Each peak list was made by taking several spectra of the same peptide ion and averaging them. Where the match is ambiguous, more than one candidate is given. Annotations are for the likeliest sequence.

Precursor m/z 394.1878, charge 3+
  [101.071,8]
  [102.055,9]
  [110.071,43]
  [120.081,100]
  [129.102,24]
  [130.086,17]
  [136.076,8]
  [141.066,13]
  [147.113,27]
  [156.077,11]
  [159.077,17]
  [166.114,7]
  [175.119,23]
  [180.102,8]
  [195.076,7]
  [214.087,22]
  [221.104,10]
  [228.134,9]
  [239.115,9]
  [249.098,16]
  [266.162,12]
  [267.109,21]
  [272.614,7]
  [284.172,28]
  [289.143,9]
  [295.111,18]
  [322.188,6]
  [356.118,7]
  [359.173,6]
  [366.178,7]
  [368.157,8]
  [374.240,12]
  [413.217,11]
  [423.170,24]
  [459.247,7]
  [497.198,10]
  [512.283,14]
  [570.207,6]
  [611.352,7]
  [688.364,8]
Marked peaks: {"147.11": "y1 +K", "284.17": "y2 +H", "413.22": "y3 +E", "512.28": "y4 +V", "611.35": "y5 +V", "295.11": "b2 +FM[Oxidation]", "423.17": "b3 +Q", "570.21": "b4 +M[Oxidation]", "129.10": "y1-H2O", "130.09": "y1-NH3", "266.16": "y2-H2O", "359.17": "b3-CH4SO", "239.12": "internal-EH-CO", "249.10": "internal-EH-H2O", "267.11": "internal-EH", "366.18": "internal-VEH", "101.07": "Q immonium", "102.06": "E immonium", "110.07": "H immonium", "120.08": "F immonium"}
ID: FM[Oxidation]QM[Oxidation]VVEHK
Estimated confidence: near certain, 99%
Modified residues: oxidation on M2 and oxidation on M4 | Theoretical neutral mass: 1179.5417 Da | Explained intensity: 66% | Bond coverage: 7 of 8 | From protein: Xylose isomerase (xylA, P00944) | Taxon: Escherichia coli

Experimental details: Source organism: Escherichia coli. Dissociation method: HCD.